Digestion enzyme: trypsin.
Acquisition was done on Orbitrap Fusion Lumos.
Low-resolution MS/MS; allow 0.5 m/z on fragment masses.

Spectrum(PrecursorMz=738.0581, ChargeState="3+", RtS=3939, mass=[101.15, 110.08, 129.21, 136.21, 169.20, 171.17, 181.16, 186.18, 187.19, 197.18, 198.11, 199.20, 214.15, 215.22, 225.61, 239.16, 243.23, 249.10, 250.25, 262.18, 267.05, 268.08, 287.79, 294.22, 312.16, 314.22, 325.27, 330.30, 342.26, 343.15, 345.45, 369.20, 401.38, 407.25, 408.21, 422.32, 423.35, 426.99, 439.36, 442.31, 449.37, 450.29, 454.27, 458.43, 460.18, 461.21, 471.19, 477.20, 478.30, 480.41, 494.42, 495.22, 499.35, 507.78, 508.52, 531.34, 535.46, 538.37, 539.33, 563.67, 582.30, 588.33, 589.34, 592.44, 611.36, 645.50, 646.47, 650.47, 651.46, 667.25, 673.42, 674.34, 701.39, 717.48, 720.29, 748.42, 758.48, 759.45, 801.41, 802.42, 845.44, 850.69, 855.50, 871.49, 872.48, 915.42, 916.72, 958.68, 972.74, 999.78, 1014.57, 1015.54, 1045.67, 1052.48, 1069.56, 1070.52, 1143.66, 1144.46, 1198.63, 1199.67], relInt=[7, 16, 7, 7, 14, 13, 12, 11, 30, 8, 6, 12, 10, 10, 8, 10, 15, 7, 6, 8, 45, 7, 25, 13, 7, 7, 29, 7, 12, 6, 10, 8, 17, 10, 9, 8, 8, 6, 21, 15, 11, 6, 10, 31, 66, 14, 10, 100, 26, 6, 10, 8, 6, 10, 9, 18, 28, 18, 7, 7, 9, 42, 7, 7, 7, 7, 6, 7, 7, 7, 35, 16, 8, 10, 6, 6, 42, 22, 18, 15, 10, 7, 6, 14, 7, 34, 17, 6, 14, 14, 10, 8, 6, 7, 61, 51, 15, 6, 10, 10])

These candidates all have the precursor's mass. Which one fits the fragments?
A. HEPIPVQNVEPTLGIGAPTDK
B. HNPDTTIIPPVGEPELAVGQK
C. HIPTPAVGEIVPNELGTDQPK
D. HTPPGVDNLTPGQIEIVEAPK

A, sequence HEPIPVQNVEPTLGIGAPTDK. Count of matched b and y ions: 24 for A, 4 for B, 11 for C and 3 for D.

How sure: confident, 99%
Peak assignments:
m/z 262.18: y2
m/z 460.18: y4
m/z 531.34: y5
m/z 588.33: y6
m/z 701.39: y7
m/z 758.48: y8
m/z 871.49: y9
m/z 1069.56: y11
m/z 535.46: y11(2+)
m/z 1198.63: y12
m/z 267.05: b2
m/z 477.20: b4
m/z 287.79: b5(2+)
m/z 673.42: b6
m/z 801.41: b7
m/z 401.38: b7(2+)
m/z 915.42: b8
m/z 458.43: b8(2+)
m/z 1014.57: b9
m/z 507.78: b9(2+)
m/z 1143.66: b10
m/z 249.10: b2-H2O
m/z 239.16: b4(2+) or a2
m/z 110.08: Imm-H
m/z 461.21: y4 13C
m/z 478.30: b4 13C
m/z 589.34: y6 13C
m/z 674.34: b6 13C
m/z 759.45: y8 13C
m/z 872.48: y9 13C
m/z 1015.54: b9 13C
m/z 1070.52: y11 13C
m/z 1144.46: b10 13C